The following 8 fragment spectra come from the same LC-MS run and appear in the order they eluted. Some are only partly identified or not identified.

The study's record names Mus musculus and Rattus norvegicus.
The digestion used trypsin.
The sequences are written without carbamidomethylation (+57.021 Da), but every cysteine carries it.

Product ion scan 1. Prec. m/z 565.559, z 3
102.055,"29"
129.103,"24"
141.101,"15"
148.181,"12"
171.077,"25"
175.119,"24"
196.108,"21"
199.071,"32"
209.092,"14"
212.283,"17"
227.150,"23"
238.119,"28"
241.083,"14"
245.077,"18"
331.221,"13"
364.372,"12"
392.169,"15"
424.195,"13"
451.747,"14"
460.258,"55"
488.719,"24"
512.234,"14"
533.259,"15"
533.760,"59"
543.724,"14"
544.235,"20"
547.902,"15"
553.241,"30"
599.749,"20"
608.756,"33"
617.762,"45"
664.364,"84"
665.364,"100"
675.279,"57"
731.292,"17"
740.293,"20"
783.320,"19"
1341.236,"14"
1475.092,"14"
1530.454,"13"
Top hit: ESEDEEEEEEERR
Match confidence: confident, 99%
Chemical formula: C64H99N19O35
Theoretical neutral mass: 1693.6551 Da
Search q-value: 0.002
Observed mass: 1693.655 Da
Peak identities: 175.119 is y1, 331.221 is y2, 460.258 is y3, 424.195 is y6^2, 488.719 is y7^2, 553.241 is y8^2, 617.762 is y9^2, 675.279 is y10^2, 783.320 is y12^2, 544.235 is y8-H2O^2, 608.756 is y9-H2O^2, 731.292 is y11-NH3^2, 199.071 is b2-H2O, 102.055 is a1

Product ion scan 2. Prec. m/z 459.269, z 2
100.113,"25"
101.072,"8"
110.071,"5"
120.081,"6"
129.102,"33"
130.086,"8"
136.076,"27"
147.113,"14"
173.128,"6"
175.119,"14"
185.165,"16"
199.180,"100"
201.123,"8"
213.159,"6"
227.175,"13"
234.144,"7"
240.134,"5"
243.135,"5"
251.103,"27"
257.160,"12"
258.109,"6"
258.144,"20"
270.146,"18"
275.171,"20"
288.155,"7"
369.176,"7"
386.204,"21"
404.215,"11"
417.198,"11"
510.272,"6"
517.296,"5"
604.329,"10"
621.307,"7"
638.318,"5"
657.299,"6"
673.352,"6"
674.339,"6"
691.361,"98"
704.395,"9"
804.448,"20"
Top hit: IISSIEQK
Match confidence: confident, 99%
Chemical formula: C40H72N10O14
Theoretical neutral mass: 916.5229 Da
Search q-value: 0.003
Observed mass: 916.523 Da
Peak identities: 147.113 is y1, 275.171 is y2, 404.215 is y3, 517.296 is y4, 604.329 is y5, 691.361 is y6, 804.448 is y7, 227.175 is b2, 129.102 is y1-H2O, 130.086 is y1-NH3, 257.160 is y2-H2O, 258.144 is y2-NH3, 386.204 is y3-H2O, 673.352 is y6-H2O, 674.339 is y6-NH3, 199.180 is a2, 173.128 is int IS-CO, 201.123 is int IS, 243.135 is int IE, 258.109 is int EQ, 270.146 is int ISS-H2O, 288.155 is int ISS, 417.198 is int SSIE, 101.072 is Imm-Q

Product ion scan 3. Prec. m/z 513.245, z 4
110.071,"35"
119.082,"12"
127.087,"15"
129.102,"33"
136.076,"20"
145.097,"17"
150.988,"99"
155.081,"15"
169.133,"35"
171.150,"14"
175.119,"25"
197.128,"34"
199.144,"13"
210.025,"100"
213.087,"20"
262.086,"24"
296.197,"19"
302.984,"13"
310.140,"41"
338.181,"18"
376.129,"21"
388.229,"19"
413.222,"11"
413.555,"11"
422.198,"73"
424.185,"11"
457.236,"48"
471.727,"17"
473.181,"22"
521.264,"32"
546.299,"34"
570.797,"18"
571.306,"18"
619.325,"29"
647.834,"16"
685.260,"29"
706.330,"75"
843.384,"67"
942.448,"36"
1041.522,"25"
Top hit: TCNPPDAGPVVVHCSAGVGR
Match confidence: confident, 99%
Chemical formula: C84H136N28O28S2
Theoretical neutral mass: 2048.9520 Da
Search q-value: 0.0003
Observed mass: 2048.951 Da
Peak identities: 175.119 is y1, 388.229 is y4, 546.299 is y6, 706.330 is y7, 843.384 is y8, 422.198 is y8^2, 942.448 is y9, 471.727 is y9^2, 1041.522 is y10, 521.264 is y10^2, 570.797 is y11^2, 619.325 is y12^2, 413.222 is y12^3, 647.834 is y13^2, 262.086 is b2, 376.129 is b3, 473.181 is b4, 685.260 is b6, 127.087 is int GP-CO, 155.081 is int GP, 169.133 is int PV-CO, 171.150 is int VV-CO, 197.128 is int PV, 199.144 is int VV, 213.087 is int PD, 296.197 is int PVV, 310.140 is int PPD, 424.185 is int NPPD, 110.071 is Imm-H, 413.555 is y12^3 M+1

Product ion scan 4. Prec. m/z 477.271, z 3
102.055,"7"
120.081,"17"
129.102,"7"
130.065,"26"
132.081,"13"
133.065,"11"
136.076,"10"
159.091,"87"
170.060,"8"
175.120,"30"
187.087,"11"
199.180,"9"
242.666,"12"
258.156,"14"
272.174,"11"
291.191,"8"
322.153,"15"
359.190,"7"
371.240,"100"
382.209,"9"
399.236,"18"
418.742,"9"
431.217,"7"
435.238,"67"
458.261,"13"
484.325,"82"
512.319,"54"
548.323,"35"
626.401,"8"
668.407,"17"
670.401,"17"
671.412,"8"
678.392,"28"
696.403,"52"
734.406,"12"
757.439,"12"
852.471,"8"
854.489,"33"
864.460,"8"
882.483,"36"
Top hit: LRELPSWILM[Oxidation]R
Match confidence: confident, 99%
Chemical formula: C65H108N18O16S
Theoretical neutral mass: 1428.7911 Da
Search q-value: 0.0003
Observed mass: 1428.791 Da
Peak identities: 175.120 is y1, 322.153 is y2, 435.238 is y3, 548.323 is y4, 734.406 is y5, 399.236 is b3, 512.319 is b4, 696.403 is b6, 882.483 is b7, 258.156 is y2-CH4SO, 670.401 is y5-CH4SO, 359.190 is y5-NH3^2, 757.439 is y6-CH4SO, 382.209 is b3-NH3, 678.392 is b6-H2O, 371.240 is a3, 484.325 is a4, 668.407 is a6, 854.489 is a7, 102.055 is Imm-E, 159.091 is Imm-W

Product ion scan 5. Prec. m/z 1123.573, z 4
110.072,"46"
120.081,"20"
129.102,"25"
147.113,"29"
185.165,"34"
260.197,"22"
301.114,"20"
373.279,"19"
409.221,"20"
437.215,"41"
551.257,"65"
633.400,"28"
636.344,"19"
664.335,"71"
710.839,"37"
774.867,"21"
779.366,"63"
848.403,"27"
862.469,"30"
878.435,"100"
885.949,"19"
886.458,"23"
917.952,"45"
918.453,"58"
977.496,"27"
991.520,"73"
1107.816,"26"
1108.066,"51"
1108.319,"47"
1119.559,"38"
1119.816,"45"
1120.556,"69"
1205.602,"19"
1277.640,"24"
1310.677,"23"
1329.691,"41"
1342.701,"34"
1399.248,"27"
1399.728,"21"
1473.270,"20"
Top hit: LGEHNIDVLEGNEQFINAAKIITHPNFNGNTLDNDIM[Oxidation]LIK
Match confidence: probable, 90%
Chemical formula: C197H312N54O64S
Theoretical neutral mass: 4490.2540 Da
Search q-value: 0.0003
Protein's organism: Sus scrofa
Observed mass: 4490.263 Da
Peak identities: 147.113 is y1, 260.197 is y2, 373.279 is y3, 633.400 is y5, 862.469 is y7, 977.496 is y8, 917.952 is y16^2, 437.215 is b4, 551.257 is b5, 664.335 is b6, 779.366 is b7, 878.435 is b8, 991.520 is b9, 1120.556 is b10, 710.839 is b13^2, 774.867 is b14^2, 848.403 is b15^2, 886.458 is b24^3, 129.102 is y1-H2O, 885.949 is y16-CH4SO^2, 409.221 is a4, 636.344 is a6, 301.114 is int EGN, 110.072 is Imm-H, 120.081 is Imm-F, 918.453 is y16^2 M+1

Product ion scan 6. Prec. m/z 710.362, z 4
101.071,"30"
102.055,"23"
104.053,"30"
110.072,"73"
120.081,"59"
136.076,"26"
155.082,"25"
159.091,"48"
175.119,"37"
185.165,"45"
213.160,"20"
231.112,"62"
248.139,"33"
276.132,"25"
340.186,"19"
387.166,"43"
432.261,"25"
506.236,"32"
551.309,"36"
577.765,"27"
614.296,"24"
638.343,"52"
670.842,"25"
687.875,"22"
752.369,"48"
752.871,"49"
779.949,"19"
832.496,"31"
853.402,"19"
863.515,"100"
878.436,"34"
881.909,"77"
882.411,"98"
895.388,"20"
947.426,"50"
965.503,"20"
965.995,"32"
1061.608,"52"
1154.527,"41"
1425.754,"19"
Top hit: QFQFTAWPDHGVPEHPTPFLAFLR
Match confidence: possible, 60%
Observed mass: 2837.419 Da
Peak identities: 175.119 is y1, 863.515 is y7, 432.261 is y7^2, 1061.608 is y9, 965.503 is y17^2, 276.132 is b2, 387.166 is b3-NH3, 101.071 is a1, 248.139 is a2, 506.236 is int FTAW, 102.055 is Imm-E, 110.072 is Imm-H, 120.081 is Imm-F, 159.091 is Imm-W

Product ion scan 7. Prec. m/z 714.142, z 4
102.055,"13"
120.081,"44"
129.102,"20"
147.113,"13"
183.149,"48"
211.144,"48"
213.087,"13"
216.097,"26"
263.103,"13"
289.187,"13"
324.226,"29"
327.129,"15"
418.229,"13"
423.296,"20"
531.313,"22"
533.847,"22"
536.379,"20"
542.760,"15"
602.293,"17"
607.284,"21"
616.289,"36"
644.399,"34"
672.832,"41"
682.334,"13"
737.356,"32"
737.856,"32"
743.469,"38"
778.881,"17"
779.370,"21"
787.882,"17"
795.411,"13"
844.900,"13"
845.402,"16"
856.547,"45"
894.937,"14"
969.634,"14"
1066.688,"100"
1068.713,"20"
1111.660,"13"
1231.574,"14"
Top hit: KAVMDHISDSFLETNVPLLVLIEAAK
Match confidence: confident, 99%
Chemical formula: C129H213N31O39S
Theoretical neutral mass: 2852.5358 Da
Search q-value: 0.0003
Observed mass: 2852.539 Da
Peak identities: 147.113 is y1, 289.187 is y3, 418.229 is y4, 531.313 is y5, 644.399 is y6, 743.469 is y7, 856.547 is y8, 969.634 is y9, 1066.688 is y10, 533.847 is y10^2, 682.334 is b6, 795.411 is b7, 542.760 is b10^2, 1231.574 is b11, 616.289 is b11^2, 672.832 is b12^2, 737.356 is b13^2, 787.882 is b14^2, 844.900 is b15^2, 129.102 is y1-H2O, 607.284 is b11-H2O^2, 778.881 is b14-H2O^2, 779.370 is b14-NH3^2, 183.149 is int PL-CO, 211.144 is int PL, 216.097 is int TN, 324.226 is int PLL, 423.296 is int VPLL, 536.379 is int PLLVL, 102.055 is Imm-E, 120.081 is Imm-F, 737.856 is b13^2 M+1, 845.402 is b15^2 M+1

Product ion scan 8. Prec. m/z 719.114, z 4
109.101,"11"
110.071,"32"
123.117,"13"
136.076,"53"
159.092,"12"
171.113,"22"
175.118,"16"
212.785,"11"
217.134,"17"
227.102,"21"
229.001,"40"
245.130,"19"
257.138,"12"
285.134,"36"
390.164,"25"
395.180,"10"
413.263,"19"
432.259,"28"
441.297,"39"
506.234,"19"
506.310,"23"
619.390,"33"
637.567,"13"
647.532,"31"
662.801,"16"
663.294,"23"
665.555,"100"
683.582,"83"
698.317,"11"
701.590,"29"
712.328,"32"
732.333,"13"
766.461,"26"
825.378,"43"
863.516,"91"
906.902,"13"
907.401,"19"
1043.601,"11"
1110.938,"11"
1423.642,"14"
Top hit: HFQFTAWPDHGVPEYPTPFLAFLR
Match confidence: probable, 90%
Chemical formula: C141H189N33O33
Theoretical neutral mass: 2872.4126 Da
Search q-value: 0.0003
Observed mass: 2872.427 Da
Peak identities: 175.118 is y1, 506.310 is y4, 619.390 is y5, 766.461 is y6, 863.516 is y7, 432.259 is y7^2, 285.134 is b2, 732.333 is b6, 662.801 is b11^2, 1423.642 is b12, 712.328 is b12^2, 825.378 is b14^2, 906.902 is b15^2, 1043.601 is y9-H2O, 395.180 is b3-H2O, 257.138 is a2, 217.134 is int PF-CO, 227.102 is int PE, 245.130 is int PF, 390.164 is int PEY, 506.234 is int PDHGV, 110.071 is Imm-H, 136.076 is Imm-Y, 159.092 is Imm-W, 907.401 is b15^2 M+1